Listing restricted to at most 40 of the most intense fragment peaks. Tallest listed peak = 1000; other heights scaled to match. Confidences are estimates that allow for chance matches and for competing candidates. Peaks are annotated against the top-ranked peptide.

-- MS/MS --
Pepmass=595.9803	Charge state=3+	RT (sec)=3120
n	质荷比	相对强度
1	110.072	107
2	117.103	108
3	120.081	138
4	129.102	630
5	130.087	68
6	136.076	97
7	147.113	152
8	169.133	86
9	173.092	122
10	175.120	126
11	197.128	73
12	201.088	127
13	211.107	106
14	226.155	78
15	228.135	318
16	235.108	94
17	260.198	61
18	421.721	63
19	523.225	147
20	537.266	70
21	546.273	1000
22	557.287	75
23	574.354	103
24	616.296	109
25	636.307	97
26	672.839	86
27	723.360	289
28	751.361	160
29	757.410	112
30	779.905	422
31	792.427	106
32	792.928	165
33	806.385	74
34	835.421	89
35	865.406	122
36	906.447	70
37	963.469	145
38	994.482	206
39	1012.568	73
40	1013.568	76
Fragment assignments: {"imm(H)": 110.072, "y1": 175.120, "b2-NH3": 211.107, "b2": 228.135, "y11++": 616.296, "y12++": 672.839, "y13++": 723.360, "y14++": 779.905, "y15-NH3++": 835.421, "y8": 906.447}
Putative IDs:
1) VQITLTSHDC[+57.0215]GGLTKR: probable
Modified residues: carbamidomethylation on C10; Molecular formula: C74H128N24O25S; Monoisotopic mass: 1784.9203 Da; Cleavages seen: 6 of 15; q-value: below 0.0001; Precursor neutral mass: 1784.919 Da
Likely also present: HGAGAEISTVNPEQYSK (3+), giving y1 147.113, b6 523.225, b7 636.307, y6 751.361, y7 865.406

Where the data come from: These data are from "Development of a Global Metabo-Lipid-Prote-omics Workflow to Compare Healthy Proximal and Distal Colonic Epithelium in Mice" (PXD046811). The analysed material came from Mus musculus. Sample details: genotype: wild type; health: healthy. Digestion: trypsin. Measured on Q Exactive HF-X (HCD).